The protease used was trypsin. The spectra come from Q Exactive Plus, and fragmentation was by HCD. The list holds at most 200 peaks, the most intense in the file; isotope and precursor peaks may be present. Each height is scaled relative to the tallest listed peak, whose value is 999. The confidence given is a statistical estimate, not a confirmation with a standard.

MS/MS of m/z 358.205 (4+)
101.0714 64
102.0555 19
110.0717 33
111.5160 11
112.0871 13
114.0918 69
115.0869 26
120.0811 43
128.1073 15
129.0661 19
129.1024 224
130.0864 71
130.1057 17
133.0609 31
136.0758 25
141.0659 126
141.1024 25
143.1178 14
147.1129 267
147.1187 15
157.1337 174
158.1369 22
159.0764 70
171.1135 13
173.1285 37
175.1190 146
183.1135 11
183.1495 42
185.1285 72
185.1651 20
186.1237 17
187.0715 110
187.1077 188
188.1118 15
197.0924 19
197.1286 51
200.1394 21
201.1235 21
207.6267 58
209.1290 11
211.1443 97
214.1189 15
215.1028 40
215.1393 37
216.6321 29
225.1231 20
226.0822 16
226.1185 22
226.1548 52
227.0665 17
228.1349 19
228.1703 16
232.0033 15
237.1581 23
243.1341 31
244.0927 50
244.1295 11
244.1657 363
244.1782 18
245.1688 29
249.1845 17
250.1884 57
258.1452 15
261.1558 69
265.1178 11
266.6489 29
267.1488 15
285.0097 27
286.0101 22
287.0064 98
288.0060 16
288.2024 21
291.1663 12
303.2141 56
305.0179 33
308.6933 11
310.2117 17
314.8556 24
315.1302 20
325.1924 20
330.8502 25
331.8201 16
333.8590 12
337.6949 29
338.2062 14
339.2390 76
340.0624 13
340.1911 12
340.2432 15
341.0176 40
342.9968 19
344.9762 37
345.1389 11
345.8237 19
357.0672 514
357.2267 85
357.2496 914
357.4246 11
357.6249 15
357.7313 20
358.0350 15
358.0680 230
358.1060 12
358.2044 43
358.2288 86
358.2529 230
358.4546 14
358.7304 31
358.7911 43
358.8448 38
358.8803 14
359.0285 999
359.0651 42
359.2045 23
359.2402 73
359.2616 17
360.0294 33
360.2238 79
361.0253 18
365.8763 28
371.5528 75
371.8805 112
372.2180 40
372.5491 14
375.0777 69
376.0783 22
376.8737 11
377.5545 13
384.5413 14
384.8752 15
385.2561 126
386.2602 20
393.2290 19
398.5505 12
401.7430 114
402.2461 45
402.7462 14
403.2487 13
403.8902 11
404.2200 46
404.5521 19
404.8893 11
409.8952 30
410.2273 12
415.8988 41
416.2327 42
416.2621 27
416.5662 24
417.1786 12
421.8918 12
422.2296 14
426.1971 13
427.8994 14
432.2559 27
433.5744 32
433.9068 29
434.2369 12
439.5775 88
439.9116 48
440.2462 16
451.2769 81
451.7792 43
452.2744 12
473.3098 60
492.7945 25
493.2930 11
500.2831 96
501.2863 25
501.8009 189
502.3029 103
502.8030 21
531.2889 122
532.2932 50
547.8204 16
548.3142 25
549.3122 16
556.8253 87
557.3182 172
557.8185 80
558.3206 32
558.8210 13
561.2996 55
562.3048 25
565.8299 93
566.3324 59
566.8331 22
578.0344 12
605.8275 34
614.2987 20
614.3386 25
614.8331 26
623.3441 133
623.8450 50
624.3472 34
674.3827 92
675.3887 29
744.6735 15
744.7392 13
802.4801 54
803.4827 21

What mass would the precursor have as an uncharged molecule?
The calculation (m/z − 1.00728) × 4 returns 1428.791 Da.

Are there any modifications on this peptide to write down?
Nope.

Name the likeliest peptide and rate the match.
LADQTVKIEEKR (99%)

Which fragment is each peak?
175.12: y1; 303.21: y2; 432.26: y3; 216.63: y3^2; 561.30: y4; 674.38: y5; 337.69: y5^2; 802.48: y6; 401.74: y6^2; 451.28: y7^2; 501.80: y8^2; 565.83: y9^2; 377.55: y9^3; 623.34: y10^2; 415.90: y10^3; 439.58: y11^3; 185.13: b2; 207.63: y3-H2O^2; 393.23: y6-NH3^2; 492.79: y8-H2O^2; 556.83: y9-H2O^2; 557.32: y9-NH3^2; 614.34: y10-H2O^2; 614.83: y10-NH3^2; 157.13: a2; 358.20: precursor^4; 315.13: internal ADQ; 345.14: internal DQT; 101.07: Q immonium; 102.06: E immonium; 112.09: R-NH3 immonium; 158.14: a2 isotope; 358.45: precursor^4 isotope; 402.25: y6^2 isotope; 402.75: y6^2 2nd isotope; 403.25: y6^2 3rd isotope; 416.23: y10^3 isotope; 416.57: y10^3 2nd isotope; 439.91: y11^3 isotope; 440.25: y11^3 2nd isotope; 451.78: y7^2 isotope; 493.29: y8-H2O^2 isotope; 502.30: y8^2 isotope; 502.80: y8^2 2nd isotope; 557.82: y9-NH3^2 isotope; 558.32: y9-NH3^2 2nd isotope; 558.82: y9-NH3^2 3rd isotope; 562.30: y4 isotope; 566.33: y9^2 isotope; 566.83: y9^2 2nd isotope; 623.85: y10^2 isotope; 624.35: y10^2 2nd isotope; 675.39: y5 isotope; 803.48: y6 isotope

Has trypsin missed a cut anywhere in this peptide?
2, on the C-terminal side of K7 and K11.

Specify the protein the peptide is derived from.
Dynein heavy chain, cytoplasmic (Dhc64C, P37276), residues 3249 to 3260.